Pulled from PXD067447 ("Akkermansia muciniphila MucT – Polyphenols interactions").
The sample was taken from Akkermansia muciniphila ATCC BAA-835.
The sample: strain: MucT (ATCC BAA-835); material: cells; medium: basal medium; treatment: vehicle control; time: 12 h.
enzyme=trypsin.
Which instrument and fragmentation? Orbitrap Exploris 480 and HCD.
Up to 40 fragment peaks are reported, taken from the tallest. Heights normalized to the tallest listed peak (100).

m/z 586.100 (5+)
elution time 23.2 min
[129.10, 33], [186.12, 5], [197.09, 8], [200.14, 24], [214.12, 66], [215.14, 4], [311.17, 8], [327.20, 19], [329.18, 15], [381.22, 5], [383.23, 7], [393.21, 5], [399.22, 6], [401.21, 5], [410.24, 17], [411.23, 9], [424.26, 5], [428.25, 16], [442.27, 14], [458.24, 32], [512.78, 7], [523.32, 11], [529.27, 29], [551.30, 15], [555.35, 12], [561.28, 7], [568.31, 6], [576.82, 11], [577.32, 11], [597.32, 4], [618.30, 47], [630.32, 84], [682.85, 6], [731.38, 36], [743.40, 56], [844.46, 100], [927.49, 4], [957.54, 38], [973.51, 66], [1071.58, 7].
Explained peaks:
y3 +PHK 381.22
b2 +TL 215.14
b3^2+ +R 186.12
b11^2+ 597.32
y1-H2O 129.10
Putative peptide: TLRLMAGHELATEGFAKGQTGSSAMPHK (60%) or another sequence or form (40%)
Probable second peptide in the scan: VNLTITAGPER, charge 2, m/z 585.83; its peaks: b2 214.12, b3 327.20, y3 401.21, b4 428.25, y4 458.24, y5 529.27, y6 630.32, y7 743.40, y8 844.46, y9 957.54, y10 1071.58